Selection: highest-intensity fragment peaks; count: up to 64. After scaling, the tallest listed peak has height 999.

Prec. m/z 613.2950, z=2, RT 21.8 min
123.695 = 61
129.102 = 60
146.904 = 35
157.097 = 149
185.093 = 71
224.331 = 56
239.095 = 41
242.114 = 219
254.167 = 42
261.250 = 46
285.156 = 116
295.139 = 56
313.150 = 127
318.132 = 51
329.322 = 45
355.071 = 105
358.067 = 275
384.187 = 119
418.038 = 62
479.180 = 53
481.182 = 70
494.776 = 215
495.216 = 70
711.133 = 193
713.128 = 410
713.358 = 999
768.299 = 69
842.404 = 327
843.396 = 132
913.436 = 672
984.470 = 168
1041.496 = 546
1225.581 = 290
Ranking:
- SPGAAEPARAPDS (99%)
Modified residues: none
Molecular formula: C50H80N16O20
Theoretical neutral mass: 1224.5735 Da
Matched intensity: 67%
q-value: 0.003
Species: Homo sapiens
Fragment matches: 713.358: y7; 913.436: y9; 1041.496: y11; 842.404: y8; 1225.581: parent; 242.114: b3; 984.470: y10; 157.097: a2; 313.150: b4; 384.187: b5; 285.156: a4; 185.093: b2; 495.216: b6-H2O; 295.139: b4-H2O; 318.132: y3

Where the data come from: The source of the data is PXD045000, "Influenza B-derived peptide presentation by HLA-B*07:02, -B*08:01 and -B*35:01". The origin of the sample is Homo sapiens. Experimental condition: strain: C1R.B*35:01; material: B-lymphoblastoid cells; genotype: transfected with HLA-B*35:01; treatment: uninfected; extract: HLA class I peptides immunopurified with W6/32 antibody; fraction: pool 5. Peptides analyzed as is, no protease digest. Measured on Q Exactive.